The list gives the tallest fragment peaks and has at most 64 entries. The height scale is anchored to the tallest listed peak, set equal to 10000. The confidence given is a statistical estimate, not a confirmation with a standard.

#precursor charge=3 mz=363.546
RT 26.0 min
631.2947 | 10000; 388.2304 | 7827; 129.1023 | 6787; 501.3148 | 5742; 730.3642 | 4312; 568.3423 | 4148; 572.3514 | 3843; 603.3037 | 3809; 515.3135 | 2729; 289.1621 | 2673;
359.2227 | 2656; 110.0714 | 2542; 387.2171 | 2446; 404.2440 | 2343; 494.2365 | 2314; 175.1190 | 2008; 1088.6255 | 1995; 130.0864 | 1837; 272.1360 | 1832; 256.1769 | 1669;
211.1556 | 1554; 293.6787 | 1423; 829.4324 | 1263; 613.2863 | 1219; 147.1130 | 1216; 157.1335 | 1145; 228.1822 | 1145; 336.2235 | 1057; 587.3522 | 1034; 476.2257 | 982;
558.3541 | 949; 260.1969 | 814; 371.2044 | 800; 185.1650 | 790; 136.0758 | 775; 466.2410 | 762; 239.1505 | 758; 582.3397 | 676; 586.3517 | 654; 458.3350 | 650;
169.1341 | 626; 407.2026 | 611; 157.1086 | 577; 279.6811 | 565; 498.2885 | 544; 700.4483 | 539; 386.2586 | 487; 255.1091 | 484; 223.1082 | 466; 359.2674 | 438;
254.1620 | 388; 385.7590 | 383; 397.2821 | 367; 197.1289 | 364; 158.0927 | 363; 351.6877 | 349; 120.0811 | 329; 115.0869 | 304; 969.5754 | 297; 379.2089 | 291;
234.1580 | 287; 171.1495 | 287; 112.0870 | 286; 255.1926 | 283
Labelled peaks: 110.0714 [immonium H] | 112.0870 [immonium R-NH3] | 129.1023 [y1-H2O+] | 130.0864 [y1-NH3+] | 136.0758 [immonium Y] | 147.1130 [y1+] | 260.1969 [y2+] | 359.2674 [y3+] | 379.2089 [a3+] | 407.2026 [b3+] | 458.3350 [y4+] | 466.2410 [a4+] | 476.2257 [b4-H2O+] | 494.2365 [b4+] | 603.3037 [a5+] | 613.2863 [b5-H2O+] | 631.2947 [b5+] | 730.3642 [b6+] | 829.4324 [b7+] | 1088.6255 [precursor+]
Proposed peptides:
- RSYSHVVLK - almost certain, 99%
Mods: none | Chemical formula: C49H81N15O13 | Monoisotopic mass: 1087.6138 Da | Intensity explained: 42% | Bonds covered: 6 of 8 | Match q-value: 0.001 | Measured neutral mass: 1087.616 Da
Looks chimeric with: RVMKALVNR (3+), giving 175.1190 [y1+] | 256.1769 [b2+] | 289.1621 [y2+] | 387.2171 [b3+] | 388.2304 [y3+] | 501.3148 [y4+] | 515.3135 [b4+] | 572.3514 [y5+] | 586.3517 [b5+] | 700.4483 [y6+]

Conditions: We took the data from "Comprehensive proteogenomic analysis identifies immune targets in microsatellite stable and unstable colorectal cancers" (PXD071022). Derived from Homo sapiens. Recorded for this sample: material: primary tumor tissue (colon); clinical group: colorectal adenocarcinoma; extract: HLA class I peptides (W6/32 immunoprecipitation). Data were acquired on peptides that had not been treated with a protease. The data come from Orbitrap Ascend.